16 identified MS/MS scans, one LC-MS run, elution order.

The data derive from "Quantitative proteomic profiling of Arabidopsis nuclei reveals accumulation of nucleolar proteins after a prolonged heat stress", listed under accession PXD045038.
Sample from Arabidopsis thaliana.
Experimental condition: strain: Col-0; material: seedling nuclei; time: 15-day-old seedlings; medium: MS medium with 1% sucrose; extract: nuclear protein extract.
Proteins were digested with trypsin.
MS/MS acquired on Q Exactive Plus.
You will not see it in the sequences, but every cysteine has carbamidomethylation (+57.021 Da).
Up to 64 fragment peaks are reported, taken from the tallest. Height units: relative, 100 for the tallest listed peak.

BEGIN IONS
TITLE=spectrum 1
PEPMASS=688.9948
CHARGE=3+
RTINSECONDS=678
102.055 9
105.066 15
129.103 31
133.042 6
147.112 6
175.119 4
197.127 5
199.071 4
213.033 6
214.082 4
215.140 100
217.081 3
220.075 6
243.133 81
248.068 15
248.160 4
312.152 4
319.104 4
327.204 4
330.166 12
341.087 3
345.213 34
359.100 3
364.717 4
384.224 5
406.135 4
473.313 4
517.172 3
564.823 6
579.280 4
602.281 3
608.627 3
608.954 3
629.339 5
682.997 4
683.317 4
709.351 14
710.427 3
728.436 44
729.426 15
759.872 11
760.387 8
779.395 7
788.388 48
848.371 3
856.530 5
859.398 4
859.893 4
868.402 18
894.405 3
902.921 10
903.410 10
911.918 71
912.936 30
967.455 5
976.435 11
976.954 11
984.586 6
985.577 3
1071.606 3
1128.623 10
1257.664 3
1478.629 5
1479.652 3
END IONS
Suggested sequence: LESCGTCEGSGAKPGTKPTK
Match probability: 99%
Peak labels: y1 = 147.112, y2 = 248.160, y3 = 345.213, y4 = 473.313, y7 = 728.436, y7(2+) = 364.717, y8 = 856.530, y10 = 984.586, y11 = 1071.606, y12 = 1128.623, y12(2+) = 564.823, y13 = 1257.664, y13(2+) = 629.339, y14(2+) = 709.351, y15(2+) = 759.872, y16(2+) = 788.388, y17(2+) = 868.402, y18(2+) = 911.918, y19(2+) = 976.435, b2 = 243.133, b3 = 330.166, y1-H2O = 129.103, y3-H2O = 327.204, y7-H2O = 710.427, y16-H2O(2+) = 779.395, y17-H2O(2+) = 859.398, y17-NH3(2+) = 859.893, y18-H2O(2+) = 902.921, y18-NH3(2+) = 903.410, y19-H2O(2+) = 967.455, b3-H2O = 312.152, a2 = 215.140, parent-H2O(3+) = 682.997, parent-NH3(3+) = 683.317, int(ES-H2O) = 199.071, int(ES) = 217.081, int(SC-CO) = 220.075, int(SC) = 248.068, int(CGT) = 319.104, int(KPGT) = 384.224, int(SCGT) = 406.135, Imm-E = 102.055, Imm-C(cam) = 133.042

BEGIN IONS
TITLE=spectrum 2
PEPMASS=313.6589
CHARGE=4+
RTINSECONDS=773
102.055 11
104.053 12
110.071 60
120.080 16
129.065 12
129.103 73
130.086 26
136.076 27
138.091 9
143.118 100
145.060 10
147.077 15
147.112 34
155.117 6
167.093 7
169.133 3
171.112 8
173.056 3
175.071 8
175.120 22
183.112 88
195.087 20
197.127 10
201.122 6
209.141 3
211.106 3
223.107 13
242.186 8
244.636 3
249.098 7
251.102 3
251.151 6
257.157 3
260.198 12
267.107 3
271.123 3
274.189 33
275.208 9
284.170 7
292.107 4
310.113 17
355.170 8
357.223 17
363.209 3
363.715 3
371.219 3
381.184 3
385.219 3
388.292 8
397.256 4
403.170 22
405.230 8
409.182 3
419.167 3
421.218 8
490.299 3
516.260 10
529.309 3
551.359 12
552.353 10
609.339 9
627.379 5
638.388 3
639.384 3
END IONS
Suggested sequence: GLDGHVM[Oxidation]EHLK
Match probability: 90%
Peak labels: y1 = 147.112, y2 = 260.198, y3 = 397.256, b2 = 171.112, y1-H2O = 129.103, y1-NH3 = 130.086, y2-H2O = 242.186, y5-CH4SO = 609.339, a2 = 143.118, int(DGH) = 310.113, int(DGHV) = 409.182, Imm-E = 102.055, Imm-M = 104.053, Imm-H = 110.071

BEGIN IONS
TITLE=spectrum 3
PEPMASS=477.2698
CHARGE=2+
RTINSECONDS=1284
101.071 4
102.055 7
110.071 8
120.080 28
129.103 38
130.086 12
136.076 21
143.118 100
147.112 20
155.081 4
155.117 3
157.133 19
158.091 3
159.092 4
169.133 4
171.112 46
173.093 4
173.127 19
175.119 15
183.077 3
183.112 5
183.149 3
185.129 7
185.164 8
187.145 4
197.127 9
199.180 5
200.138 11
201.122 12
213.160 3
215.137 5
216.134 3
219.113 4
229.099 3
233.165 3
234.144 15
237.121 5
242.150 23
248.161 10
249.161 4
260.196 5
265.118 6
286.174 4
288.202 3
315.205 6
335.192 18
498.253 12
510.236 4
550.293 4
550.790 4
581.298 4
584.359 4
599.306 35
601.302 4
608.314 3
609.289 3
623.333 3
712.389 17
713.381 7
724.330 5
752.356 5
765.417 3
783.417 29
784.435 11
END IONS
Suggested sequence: GLAITYTSK
Match probability: 99%
Peak labels: y1 = 147.112, y2 = 234.144, y3 = 335.192, y4 = 498.253, y5 = 599.306, y6 = 712.389, y7 = 783.417, b2 = 171.112, b3 = 242.150, y1-H2O = 129.103, y1-NH3 = 130.086, y2-H2O = 216.134, y5-H2O = 581.298, y7-H2O = 765.417, a2 = 143.118, int(LA-CO) = 157.133, int(LA) = 185.129, int(IT-CO) = 187.145, int(IT-H2O) = 197.127, int(IT) = 215.137, int(TY-CO) = 237.121, int(TY) = 265.118, int(AIT) = 286.174, Imm-Y = 136.076

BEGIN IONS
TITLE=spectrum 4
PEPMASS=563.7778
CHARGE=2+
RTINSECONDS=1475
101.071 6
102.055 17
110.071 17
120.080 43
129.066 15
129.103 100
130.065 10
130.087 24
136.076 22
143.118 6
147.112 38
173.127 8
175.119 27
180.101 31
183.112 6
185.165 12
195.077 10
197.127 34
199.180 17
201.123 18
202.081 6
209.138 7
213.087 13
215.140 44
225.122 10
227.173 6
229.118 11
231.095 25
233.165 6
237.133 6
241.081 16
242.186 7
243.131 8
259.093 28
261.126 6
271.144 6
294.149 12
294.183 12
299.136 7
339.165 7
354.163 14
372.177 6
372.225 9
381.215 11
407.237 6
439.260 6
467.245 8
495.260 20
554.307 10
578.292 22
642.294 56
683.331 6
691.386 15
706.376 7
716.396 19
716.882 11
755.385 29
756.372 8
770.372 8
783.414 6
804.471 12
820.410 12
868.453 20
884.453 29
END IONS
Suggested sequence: EELIM[Oxidation]NSFK
Match probability: 99%
Peak labels: y1 = 147.112, y2 = 294.183, y3 = 381.215, y4 = 495.260, y5 = 642.294, y6 = 755.385, y7 = 868.453, b2 = 259.093, b3 = 372.177, y1-H2O = 129.103, y1-NH3 = 130.087, y5-CH4SO = 578.292, b2-H2O = 241.081, b3-H2O = 354.163, b4-H2O = 467.245, a1 = 102.055, a2 = 231.095, Imm-F = 120.080

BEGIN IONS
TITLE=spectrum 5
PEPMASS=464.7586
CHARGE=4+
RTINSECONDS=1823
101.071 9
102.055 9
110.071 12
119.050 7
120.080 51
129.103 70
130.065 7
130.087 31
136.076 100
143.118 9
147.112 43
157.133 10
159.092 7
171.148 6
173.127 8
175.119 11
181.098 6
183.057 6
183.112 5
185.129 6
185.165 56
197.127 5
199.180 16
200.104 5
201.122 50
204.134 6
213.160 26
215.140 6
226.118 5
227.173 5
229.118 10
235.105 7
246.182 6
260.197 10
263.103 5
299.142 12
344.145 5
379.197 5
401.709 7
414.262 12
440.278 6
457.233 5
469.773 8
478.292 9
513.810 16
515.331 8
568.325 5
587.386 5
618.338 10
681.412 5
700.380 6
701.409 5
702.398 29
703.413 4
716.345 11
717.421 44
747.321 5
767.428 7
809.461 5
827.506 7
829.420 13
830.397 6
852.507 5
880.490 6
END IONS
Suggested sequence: YYKDFLAQGVRPSALK
Match probability: 90%
Peak labels: y1 = 147.112, y2 = 260.197, y8 = 827.506, y8(2+) = 414.262, y9(2+) = 478.292, y10(2+) = 513.810, y13(2+) = 701.409, b6 = 830.397, y1-H2O = 129.103, y1-NH3 = 130.087, y4-NH3(2+) = 201.122, y9-NH3(2+) = 469.773, a2 = 299.142, int(LA-CO) = 157.133, int(LA) = 185.129, int(AQ) = 200.104, int(DF) = 263.103, Imm-Q = 101.071, Imm-F = 120.080, Imm-Y = 136.076

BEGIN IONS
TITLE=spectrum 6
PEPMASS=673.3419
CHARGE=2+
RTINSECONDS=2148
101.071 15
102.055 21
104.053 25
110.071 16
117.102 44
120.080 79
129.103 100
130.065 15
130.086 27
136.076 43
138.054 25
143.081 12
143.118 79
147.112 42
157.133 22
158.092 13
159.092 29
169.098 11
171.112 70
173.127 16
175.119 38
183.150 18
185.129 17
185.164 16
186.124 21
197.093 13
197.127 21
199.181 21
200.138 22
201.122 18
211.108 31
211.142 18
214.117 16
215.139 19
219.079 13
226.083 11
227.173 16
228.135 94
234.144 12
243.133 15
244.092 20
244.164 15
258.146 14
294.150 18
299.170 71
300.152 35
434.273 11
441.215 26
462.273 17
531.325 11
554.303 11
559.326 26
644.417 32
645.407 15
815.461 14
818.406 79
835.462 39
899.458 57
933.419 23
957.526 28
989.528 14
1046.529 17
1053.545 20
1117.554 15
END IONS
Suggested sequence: GLEIDPSNEMLK
Match probability: 90%
Peak labels: y1 = 147.112, y7 = 818.406, y8 = 933.419, y9 = 1046.529, b2 = 171.112, b3 = 300.152, y1-H2O = 129.103, y1-NH3 = 130.086, a2 = 143.118, Imm-E = 102.055, Imm-M = 104.053

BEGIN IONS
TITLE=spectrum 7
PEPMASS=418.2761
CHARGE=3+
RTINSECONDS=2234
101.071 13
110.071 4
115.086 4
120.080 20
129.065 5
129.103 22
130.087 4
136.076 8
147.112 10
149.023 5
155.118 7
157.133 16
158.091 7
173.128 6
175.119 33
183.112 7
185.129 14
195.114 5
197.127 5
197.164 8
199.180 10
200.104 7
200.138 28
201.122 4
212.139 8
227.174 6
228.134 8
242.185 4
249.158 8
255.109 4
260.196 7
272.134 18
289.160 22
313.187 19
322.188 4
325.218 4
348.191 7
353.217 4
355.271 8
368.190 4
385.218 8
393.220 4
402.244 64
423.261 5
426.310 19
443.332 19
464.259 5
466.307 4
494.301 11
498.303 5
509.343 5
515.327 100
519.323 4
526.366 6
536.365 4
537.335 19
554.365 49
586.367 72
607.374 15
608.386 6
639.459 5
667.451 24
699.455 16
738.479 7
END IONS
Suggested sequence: KILAQIALLNR
Match probability: 99%
Peak labels: y1 = 175.119, y2 = 289.160, y3 = 402.244, y4 = 515.327, y5 = 586.367, y6 = 699.455, b2 = 242.185, b3 = 355.271, b4 = 426.310, b5 = 554.365, b6 = 667.451, b7 = 738.479, y1-NH3 = 158.091, y2-NH3 = 272.134, y3-NH3 = 385.218, y4-NH3 = 498.303, b5-H2O = 536.365, b5-NH3 = 537.335, b6-H2O(2+) = 325.218, a6 = 639.459, int(LA-CO) = 157.133, int(LA) = 185.129, int(IL-CO) = 199.180, int(AQ) = 200.104, int(LN-CO) = 200.138, int(IL) = 227.174, int(LN) = 228.134, int(LAQ) = 313.187, Imm-Q = 101.071

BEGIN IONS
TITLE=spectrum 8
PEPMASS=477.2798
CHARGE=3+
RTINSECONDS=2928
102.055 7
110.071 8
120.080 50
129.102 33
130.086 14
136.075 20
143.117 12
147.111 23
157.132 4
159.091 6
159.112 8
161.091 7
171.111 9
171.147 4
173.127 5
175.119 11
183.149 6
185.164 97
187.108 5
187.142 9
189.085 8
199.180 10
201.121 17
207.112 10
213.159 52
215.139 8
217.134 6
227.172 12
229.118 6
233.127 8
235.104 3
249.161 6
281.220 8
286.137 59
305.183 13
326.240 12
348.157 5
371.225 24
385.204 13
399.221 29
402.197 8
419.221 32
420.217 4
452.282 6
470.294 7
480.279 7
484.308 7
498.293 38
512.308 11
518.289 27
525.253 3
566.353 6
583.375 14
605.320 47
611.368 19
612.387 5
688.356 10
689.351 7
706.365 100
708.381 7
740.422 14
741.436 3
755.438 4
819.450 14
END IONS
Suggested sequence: LVLGDIITSVNGTK
Match probability: 99%
Peak labels: y1 = 147.111, y3 = 305.183, y4 = 419.221, y5 = 518.289, y6 = 605.320, y7 = 706.365, y8 = 819.450, b2 = 213.159, b3 = 326.240, b5 = 498.293, b6 = 611.368, y1-H2O = 129.102, y1-NH3 = 130.086, y4-NH3 = 402.197, y7-H2O = 688.356, y7-NH3 = 689.351, b5-H2O = 480.279, a2 = 185.164, a5 = 470.294, a6 = 583.375, int(LG-CO) = 143.117, int(SV-CO) = 159.112, int(TS-CO) = 161.091, int(LG) = 171.111, int(SV) = 187.108, int(IT-CO) = 187.142, int(TS) = 189.085, int(II-CO) = 199.180, int(DI-CO) = 201.121, int(IT) = 215.139, int(II) = 227.172, int(DI) = 229.118, int(LGD) = 286.137, int(VLGD) = 385.204, int(LGDI) = 399.221

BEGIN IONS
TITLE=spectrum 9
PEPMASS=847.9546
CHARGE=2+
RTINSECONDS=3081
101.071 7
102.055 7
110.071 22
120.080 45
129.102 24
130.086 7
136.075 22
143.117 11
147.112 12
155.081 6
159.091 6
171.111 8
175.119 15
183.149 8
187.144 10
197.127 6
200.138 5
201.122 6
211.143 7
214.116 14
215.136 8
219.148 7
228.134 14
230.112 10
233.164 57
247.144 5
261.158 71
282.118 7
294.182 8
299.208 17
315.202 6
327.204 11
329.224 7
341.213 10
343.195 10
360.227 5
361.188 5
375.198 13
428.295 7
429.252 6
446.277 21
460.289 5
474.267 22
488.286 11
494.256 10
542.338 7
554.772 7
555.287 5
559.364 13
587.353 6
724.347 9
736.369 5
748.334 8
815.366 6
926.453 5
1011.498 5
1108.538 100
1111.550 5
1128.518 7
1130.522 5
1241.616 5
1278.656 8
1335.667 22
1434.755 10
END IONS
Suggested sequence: IFVGGLPSSITEAEFK
Match probability: 99%
Peak labels: y1 = 147.112, y2 = 294.182, y4 = 494.256, y6 = 724.347, y9 = 1011.498, y10 = 1108.538, y10(2+) = 554.772, y12 = 1278.656, y13 = 1335.667, y14 = 1434.755, b2 = 261.158, b3 = 360.227, b5 = 474.267, b6 = 587.353, y1-H2O = 129.102, y1-NH3 = 130.086, a2 = 233.164, int(GL-CO) = 143.117, int(GL) = 171.111, int(LP-CO) = 183.149, int(IT-CO) = 187.144, int(IT-H2O) = 197.127, int(SI) = 201.122, int(LP) = 211.143, int(VGG) = 214.116, int(IT) = 215.136, int(FV-CO) = 219.148, int(GGL) = 228.134, int(FV) = 247.144, int(FVGG) = 361.188, Imm-E = 102.055, Imm-F = 120.080

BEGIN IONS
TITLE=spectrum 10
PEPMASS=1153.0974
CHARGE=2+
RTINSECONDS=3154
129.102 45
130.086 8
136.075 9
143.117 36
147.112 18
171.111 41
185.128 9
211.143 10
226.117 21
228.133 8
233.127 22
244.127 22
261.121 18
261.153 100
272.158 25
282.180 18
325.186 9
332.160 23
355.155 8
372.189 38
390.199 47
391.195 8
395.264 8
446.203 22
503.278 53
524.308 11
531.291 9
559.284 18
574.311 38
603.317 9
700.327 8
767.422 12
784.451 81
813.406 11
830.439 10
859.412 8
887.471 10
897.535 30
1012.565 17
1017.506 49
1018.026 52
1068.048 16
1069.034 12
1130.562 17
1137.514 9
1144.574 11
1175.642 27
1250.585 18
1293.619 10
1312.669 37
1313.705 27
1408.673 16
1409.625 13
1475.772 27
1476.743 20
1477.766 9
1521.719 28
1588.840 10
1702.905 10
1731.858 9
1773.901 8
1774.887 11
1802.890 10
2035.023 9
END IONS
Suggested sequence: GITPYANLYHYDLPLALENK
Match probability: 99%
Peak labels: y1 = 147.112, y2 = 261.153, y3 = 390.199, y4 = 503.278, y5 = 574.311, y7 = 784.451, y8 = 897.535, y9 = 1012.565, y10 = 1175.642, y11 = 1312.669, y12 = 1475.772, y13 = 1588.840, y14 = 1702.905, y15 = 1773.901, y15(2+) = 887.471, y17(2+) = 1017.506, y18(2+) = 1068.048, b2 = 171.111, b3 = 272.158, b6 = 603.317, b8 = 830.439, b10 = 1130.562, b11 = 1293.619, b12 = 1408.673, b13 = 1521.719, b15 = 1731.858, b16 = 1802.890, y1-H2O = 129.102, y1-NH3 = 130.086, y2-NH3 = 244.127, y3-H2O = 372.189, y7-NH3 = 767.422, b7-NH3 = 700.327, b8-NH3 = 813.406, a2 = 143.117, parent-NH3(2+) = 1144.574, int(LA) = 185.128, int(LP) = 211.143, int(NL) = 228.133, int(PY-CO) = 233.127, int(PY) = 261.121, int(PLA) = 282.180, int(PYA) = 332.160, int(NLY) = 391.195, int(LPLA) = 395.264, int(PYAN) = 446.203, int(PLALE) = 524.308, int(PYANL) = 559.284, Imm-Y = 136.075

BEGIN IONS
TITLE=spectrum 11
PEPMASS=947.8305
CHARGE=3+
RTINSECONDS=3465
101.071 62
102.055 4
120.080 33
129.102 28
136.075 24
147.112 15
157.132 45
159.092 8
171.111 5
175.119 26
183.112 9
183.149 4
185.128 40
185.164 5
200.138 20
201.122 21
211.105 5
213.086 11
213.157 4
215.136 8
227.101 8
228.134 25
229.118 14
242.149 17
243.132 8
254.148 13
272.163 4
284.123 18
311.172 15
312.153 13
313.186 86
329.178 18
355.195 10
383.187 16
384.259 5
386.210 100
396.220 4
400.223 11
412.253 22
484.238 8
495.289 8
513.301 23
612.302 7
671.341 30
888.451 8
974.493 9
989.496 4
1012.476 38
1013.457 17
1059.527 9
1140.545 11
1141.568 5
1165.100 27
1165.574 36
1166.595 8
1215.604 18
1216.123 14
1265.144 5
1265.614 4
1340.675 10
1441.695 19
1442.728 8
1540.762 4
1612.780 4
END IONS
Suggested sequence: ALQVTPDAVFSTAVTSLKPEDGLDPNR
Match probability: 90%
Peak labels: y1 = 175.119, y3 = 386.210, y6 = 671.341, y9 = 1012.476, y10 = 1140.545, y12 = 1340.675, y22(2+) = 1165.100, y23(2+) = 1215.604, y24(2+) = 1265.144, b2 = 185.128, b3 = 313.186, b4 = 412.253, b5 = 513.301, b5-H2O = 495.289, a2 = 157.132, a4 = 384.259, int(AV) = 171.111, int(VT-H2O) = 183.112, int(QV-CO) = 200.138, int(VT) = 201.122, int(PD) = 213.086, int(PE) = 227.101, int(QV) = 228.134, int(LD) = 229.118, int(LQ) = 242.149, int(PDA) = 284.123, int(QVT-H2O) = 311.172, int(QVT) = 329.178, int(KPE) = 355.195, Imm-Q = 101.071, Imm-E = 102.055, Imm-F = 120.080

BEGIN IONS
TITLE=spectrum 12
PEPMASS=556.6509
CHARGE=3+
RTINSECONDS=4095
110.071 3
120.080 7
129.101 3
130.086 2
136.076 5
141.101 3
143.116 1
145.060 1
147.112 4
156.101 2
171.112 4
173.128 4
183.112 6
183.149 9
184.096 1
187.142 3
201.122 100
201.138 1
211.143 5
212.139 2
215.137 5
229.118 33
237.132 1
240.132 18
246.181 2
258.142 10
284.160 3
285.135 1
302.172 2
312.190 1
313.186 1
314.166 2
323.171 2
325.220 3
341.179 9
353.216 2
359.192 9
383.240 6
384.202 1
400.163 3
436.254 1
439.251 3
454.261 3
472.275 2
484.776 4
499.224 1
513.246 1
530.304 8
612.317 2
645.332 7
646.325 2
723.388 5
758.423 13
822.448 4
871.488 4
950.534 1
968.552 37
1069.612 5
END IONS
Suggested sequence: DLLGSLTPILDFHVK
Match probability: 99%
Peak labels: y1 = 147.112, y2 = 246.181, y3 = 383.240, y4 = 530.304, y5 = 645.332, y5(2+) = 323.171, y6 = 758.423, y7 = 871.488, y7(2+) = 436.254, y8 = 968.552, y8(2+) = 484.776, y9 = 1069.612, b2 = 229.118, y1-H2O = 129.101, y1-NH3 = 130.086, y5-H2O(2+) = 314.166, y8-H2O = 950.534, a2 = 201.122, int(LG-CO) = 143.116, int(GS) = 145.060, int(LG) = 171.112, int(PI-CO) = 183.149, int(LT-CO) = 187.142, int(PI) = 211.143, int(LT) = 215.137, int(HV) = 237.132, int(LGS-H2O) = 240.132, int(LGS) = 258.142, int(SLT-H2O) = 284.160, int(FH) = 285.135, int(SLT) = 302.172, int(LTP) = 312.190, int(GSLT) = 359.192, int(FHV) = 384.202, int(DFH) = 400.163, int(PILD) = 439.251, int(LDFH) = 513.246, Imm-H = 110.071, Imm-F = 120.080

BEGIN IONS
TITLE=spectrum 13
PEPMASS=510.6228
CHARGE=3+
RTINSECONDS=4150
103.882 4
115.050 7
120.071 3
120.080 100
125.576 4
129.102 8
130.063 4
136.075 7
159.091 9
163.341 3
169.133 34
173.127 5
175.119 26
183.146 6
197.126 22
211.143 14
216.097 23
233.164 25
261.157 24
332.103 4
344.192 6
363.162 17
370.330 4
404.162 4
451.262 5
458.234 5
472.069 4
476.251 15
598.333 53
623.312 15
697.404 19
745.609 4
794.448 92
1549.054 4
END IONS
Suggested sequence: FLSQFIPVFYIR
Match probability: 99%
Peak labels: y1 = 175.119, y3 = 451.262, y4 = 598.333, y5 = 697.404, y6 = 794.448, b2 = 261.157, b4 = 476.251, b5 = 623.312, b4-H2O = 458.234, a2 = 233.164, int(PV-CO) = 169.133, int(IP-CO) = 183.146, int(PV) = 197.126, int(IP) = 211.143, int(SQ) = 216.097, int(PVF) = 344.192, int(SQF) = 363.162, Imm-F = 120.080, Imm-Y = 136.075

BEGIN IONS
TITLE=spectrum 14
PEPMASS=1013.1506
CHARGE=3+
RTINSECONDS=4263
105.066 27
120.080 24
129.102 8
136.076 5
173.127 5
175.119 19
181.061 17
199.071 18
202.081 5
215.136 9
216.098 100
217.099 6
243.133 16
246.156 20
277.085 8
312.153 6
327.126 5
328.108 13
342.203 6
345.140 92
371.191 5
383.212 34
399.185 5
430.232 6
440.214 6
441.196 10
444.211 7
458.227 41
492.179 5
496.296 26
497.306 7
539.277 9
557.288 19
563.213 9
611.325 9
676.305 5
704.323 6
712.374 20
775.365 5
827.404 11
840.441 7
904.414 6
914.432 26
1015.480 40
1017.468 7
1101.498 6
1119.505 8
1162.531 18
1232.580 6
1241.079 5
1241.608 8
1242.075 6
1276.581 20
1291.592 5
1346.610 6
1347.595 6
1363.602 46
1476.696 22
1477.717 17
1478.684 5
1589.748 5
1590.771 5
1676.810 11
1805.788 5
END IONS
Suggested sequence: SQELVM[Oxidation]ETNALESLLSNFTSDTDIHAR
Match probability: 99%
Peak labels: y1 = 175.119, y2 = 246.156, y3 = 383.212, y4 = 496.296, y5 = 611.325, y6 = 712.374, y7 = 827.404, y8 = 914.432, y9 = 1015.480, y10 = 1162.531, y11 = 1276.581, y12 = 1363.602, y13 = 1476.696, y15 = 1676.810, y22(2+) = 1241.079, b2 = 216.098, b3 = 345.140, b4 = 458.227, b5 = 557.288, b6 = 704.323, b10 = 1119.505, b11 = 1232.580, y12-NH3 = 1346.610, b2-NH3 = 199.071, b3-H2O = 327.126, b3-NH3 = 328.108, b4-H2O = 440.214, b4-NH3 = 441.196, b5-H2O = 539.277, b10-H2O = 1101.498, a4 = 430.232, int(SN) = 202.081, int(EL-CO) = 215.136, int(EL) = 243.133, int(M[Oxidation]E) = 277.085, int(ELV) = 342.203, int(QEL) = 371.191, int(M[Oxidation]ETN) = 492.179, Imm-F = 120.080, b2+i = 217.099

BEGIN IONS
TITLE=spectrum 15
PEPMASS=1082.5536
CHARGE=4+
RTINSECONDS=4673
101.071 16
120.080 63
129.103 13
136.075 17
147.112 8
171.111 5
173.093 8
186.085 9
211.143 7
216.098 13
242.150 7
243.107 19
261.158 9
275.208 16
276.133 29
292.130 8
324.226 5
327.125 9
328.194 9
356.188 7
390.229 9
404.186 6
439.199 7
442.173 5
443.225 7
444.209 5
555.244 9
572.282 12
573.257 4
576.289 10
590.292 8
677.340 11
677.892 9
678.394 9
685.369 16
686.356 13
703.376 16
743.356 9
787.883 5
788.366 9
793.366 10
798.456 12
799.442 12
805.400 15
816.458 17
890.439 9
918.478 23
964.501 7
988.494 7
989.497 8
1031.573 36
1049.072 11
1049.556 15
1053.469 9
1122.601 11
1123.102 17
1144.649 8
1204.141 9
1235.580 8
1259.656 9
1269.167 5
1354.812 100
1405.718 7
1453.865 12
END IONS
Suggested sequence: GQGLSFLLGDAENSQGAFQYFGLEESQVPLIIIQTADDKK
Match probability: 99%
Peak labels: y1 = 147.112, y2 = 275.208, y3 = 390.229, y5 = 576.289, y6 = 677.340, y7 = 805.400, y8 = 918.478, y9 = 1031.573, y10 = 1144.649, y12 = 1354.812, y12(2+) = 677.892, y13 = 1453.865, y19(2+) = 1049.072, y20(2+) = 1122.601, y21(2+) = 1204.141, y25(2+) = 1405.718, b2 = 186.085, b3 = 243.107, b4 = 356.188, b5 = 443.225, b6 = 590.292, b7 = 703.376, b8 = 816.458, b10 = 988.494, y1-H2O = 129.103, y7-NH3 = 788.366, y22-NH3(2+) = 1259.656, b6-H2O = 572.282, b6-NH3 = 573.257, b7-H2O = 685.369, b7-NH3 = 686.356, b8-H2O = 798.456, b8-NH3 = 799.442, a4 = 328.194, int(GL) = 171.111, int(TA) = 173.093, int(PL) = 211.143, int(SQ) = 216.098, int(IQ) = 242.150, int(FL) = 261.158, int(FQ) = 276.133, int(QY) = 292.130, int(PLI) = 324.226, int(ESQV) = 444.209, Imm-Q = 101.071, Imm-F = 120.080, Imm-Y = 136.075, y12(2+)+i = 678.394, b10+i = 989.497, y20(2+)+i = 1123.102

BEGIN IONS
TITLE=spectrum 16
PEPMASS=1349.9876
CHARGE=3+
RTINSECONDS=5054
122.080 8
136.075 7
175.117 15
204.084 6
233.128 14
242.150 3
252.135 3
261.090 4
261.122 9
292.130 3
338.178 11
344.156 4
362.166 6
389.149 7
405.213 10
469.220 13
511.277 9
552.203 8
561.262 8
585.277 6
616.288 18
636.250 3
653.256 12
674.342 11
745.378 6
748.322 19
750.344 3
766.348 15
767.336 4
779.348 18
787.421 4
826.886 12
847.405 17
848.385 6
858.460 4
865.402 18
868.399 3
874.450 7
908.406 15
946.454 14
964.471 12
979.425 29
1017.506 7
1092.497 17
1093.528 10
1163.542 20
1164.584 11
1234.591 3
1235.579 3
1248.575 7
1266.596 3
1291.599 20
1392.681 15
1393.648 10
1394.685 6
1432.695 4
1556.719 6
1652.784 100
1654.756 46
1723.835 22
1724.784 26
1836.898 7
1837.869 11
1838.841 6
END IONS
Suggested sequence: GAMEYTIVVAETADSPATLQYLAPYTGAALAEYFMYR
Match probability: 99%
Peak labels: y1 = 175.117, y2 = 338.178, y3 = 469.220, y4 = 616.288, y5 = 779.348, y6 = 908.406, y7 = 979.425, y8 = 1092.497, y9 = 1163.542, y10 = 1234.591, y11 = 1291.599, y12 = 1392.681, y14 = 1652.784, y14(2+) = 826.886, y15 = 1723.835, y16 = 1836.898, b4 = 389.149, b5 = 552.203, b6 = 653.256, b7 = 766.348, b8 = 865.402, b9 = 964.471, b7-H2O = 748.322, b8-H2O = 847.405, b9-H2O = 946.454, b10-H2O = 1017.506, int(PY-CO) = 233.128, int(LQ) = 242.150, int(ME) = 261.090, int(PY) = 261.122, int(QY) = 292.130, int(PYT-H2O) = 344.156, int(PYT) = 362.166, int(LQY) = 405.213, int(PYTGAA) = 561.262, int(PATLQY) = 674.342, Imm-Y = 136.075